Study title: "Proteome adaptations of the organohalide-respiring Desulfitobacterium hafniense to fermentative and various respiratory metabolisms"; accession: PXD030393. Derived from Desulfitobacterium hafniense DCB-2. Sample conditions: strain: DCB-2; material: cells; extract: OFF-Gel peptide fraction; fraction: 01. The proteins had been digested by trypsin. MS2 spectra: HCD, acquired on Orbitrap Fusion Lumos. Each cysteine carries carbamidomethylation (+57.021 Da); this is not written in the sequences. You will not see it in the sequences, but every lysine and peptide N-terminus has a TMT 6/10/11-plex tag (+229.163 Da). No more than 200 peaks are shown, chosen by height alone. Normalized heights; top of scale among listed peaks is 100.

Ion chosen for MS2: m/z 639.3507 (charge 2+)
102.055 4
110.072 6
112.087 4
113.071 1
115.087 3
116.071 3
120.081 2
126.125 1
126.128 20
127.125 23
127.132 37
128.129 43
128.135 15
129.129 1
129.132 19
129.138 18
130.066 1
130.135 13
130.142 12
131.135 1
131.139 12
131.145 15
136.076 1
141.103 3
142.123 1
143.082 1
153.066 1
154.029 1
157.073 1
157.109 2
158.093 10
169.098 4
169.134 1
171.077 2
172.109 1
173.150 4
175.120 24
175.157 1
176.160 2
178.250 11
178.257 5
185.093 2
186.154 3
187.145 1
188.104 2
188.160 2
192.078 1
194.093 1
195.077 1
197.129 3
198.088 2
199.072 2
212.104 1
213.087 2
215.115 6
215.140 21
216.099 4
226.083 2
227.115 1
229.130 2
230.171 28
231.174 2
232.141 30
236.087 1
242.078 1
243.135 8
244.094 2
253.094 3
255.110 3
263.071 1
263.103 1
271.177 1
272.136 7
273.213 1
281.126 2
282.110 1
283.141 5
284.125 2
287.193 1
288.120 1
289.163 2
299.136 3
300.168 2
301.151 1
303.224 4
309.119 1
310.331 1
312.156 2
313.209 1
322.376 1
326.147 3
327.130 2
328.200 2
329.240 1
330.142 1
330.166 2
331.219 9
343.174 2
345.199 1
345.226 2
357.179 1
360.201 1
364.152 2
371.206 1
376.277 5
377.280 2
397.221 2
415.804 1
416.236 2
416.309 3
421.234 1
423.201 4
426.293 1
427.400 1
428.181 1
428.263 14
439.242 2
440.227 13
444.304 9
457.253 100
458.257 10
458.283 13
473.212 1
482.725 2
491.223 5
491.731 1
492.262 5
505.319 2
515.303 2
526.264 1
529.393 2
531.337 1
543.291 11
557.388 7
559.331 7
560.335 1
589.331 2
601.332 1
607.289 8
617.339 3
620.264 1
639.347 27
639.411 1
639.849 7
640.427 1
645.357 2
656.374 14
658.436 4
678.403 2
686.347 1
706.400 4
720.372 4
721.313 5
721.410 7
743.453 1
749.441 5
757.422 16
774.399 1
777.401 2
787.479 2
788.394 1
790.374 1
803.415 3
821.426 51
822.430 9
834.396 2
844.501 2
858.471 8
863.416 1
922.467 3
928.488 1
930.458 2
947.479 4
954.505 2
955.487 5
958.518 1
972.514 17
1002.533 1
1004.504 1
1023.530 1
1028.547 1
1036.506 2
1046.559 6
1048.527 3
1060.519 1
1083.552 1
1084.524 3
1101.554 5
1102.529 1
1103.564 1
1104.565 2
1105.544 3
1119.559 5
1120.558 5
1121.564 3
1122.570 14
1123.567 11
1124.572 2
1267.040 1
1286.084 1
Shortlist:
1. TLITEGSDGR | 0.99
Precursor mass error: +3.3 ppm
Explained intensity: 41%
Cleavages seen: 8 of 9
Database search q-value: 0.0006
From protein: Thioredoxin (Dhaf_0807, B8FWY4)
Species: Desulfitobacterium hafniense
Observed mass: 1276.687 Da
Order taken from the database: S7-D8
Interpreted peaks:
102.055	immonium E
112.087	immonium R-NH3
126.125	tag reporter
126.128	tag reporter
127.125	tag reporter
127.132	tag reporter
128.129	tag reporter
128.135	tag reporter
129.129	tag reporter
129.132	tag reporter
129.138	tag reporter
130.135	tag reporter
130.142	tag reporter
131.135	tag reporter
131.139	tag reporter
131.145	tag reporter
157.109	y1-H2O
158.093	y1-NH3
175.120	y1
215.115	y2-NH3
230.171	tag ion
231.174	tag ion isotope
232.141	y2
303.224	a1
330.142	y3-NH3
331.219	b1
416.309	a2
426.293	b2-H2O
444.304	b2
473.212	y5-H2O
491.223	y5
529.393	a3
557.388	b3
620.264	y6
639.347	prec 2+
639.849	prec 2+ isotope
658.436	b4
721.313	y7
787.479	b5
834.396	y8
844.501	b6
930.458	y9-NH3
947.479	y9
1028.547	b8-H2O
1046.559	b8